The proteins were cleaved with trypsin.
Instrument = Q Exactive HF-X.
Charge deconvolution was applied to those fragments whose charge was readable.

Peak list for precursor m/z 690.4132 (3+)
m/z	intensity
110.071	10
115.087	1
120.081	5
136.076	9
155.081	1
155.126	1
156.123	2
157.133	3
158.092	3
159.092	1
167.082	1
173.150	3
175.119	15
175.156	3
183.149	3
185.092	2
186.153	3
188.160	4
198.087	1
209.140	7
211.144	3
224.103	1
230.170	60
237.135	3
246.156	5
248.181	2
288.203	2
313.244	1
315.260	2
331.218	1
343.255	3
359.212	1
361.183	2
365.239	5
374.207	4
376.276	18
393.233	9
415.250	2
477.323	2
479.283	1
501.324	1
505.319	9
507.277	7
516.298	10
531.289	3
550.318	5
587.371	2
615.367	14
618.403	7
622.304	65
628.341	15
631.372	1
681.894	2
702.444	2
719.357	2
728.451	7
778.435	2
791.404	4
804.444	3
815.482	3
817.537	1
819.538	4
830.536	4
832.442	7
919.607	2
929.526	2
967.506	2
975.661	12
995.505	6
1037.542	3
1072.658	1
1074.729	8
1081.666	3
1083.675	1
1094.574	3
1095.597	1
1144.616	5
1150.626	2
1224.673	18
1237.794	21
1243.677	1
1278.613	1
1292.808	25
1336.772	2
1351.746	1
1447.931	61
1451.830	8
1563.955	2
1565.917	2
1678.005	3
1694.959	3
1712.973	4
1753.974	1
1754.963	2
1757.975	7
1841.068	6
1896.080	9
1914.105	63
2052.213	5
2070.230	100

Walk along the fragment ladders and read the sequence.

Precursor: m/z 690.4132; charge: 3+; neutral mass: 2068.218 Da.

In the y series, reading runs from the C-terminus and begins at water plus a proton (19.018):
y1 376.276: +357.258 = K(+229.16)
y2 505.319: +129.043 = E
y3 618.403: +113.084 = L/I
y4 975.661: +357.258 = K(+229.16)
y5 1074.729: +99.068 = V
y6 1237.794: +163.065 = Y
y8 1447.931: +210.137 = perhaps L/I + P (order unknown)
The whole peptide (MH+) lies 621.29 above the last y ion, matching a gap of unknown composition

With a proton (1.007) as the starting point, the b ladder from the N-terminus reads:
b1 393.233: +392.226 = Y with the terminal +229.16
b2 507.277: +114.044 = N
b3 622.304: +115.027 = D
b4 719.357: +97.053 = P
b5 832.442: +113.085 = L/I
b6 995.505: +163.063 = Y
b7 1094.574: +99.069 = V
b8 1451.830: +357.256 = K(+229.16)
MH+ - H2O - last b ion: 599.38 = a gap of unknown composition

The matching peptide is (tmt)-YNDPIYVK(tmt)LEK(tmt); 2068.218 Da is its calculated mass. Note that the steps do not separate L from I.

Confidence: 99%
Peak annotations: 136.076 is immonium Y, 230.170 is tag ion, 365.239 is a1, 374.207 is PIY internal, 376.276 is y1, 393.233 is b1, 479.283 is a2, 505.319 is y2, 507.277 is b2, 618.403 is y3, 622.304 is b3, 719.357 is b4, 804.444 is a5, 830.536 is PIYVK(tmt) internal, 832.442 is b5, 967.506 is a6, 975.661 is y4, 995.505 is b6, 1074.729 is y5, 1094.574 is b7, 1237.794 is y6, 1447.931 is y8, 1451.830 is b8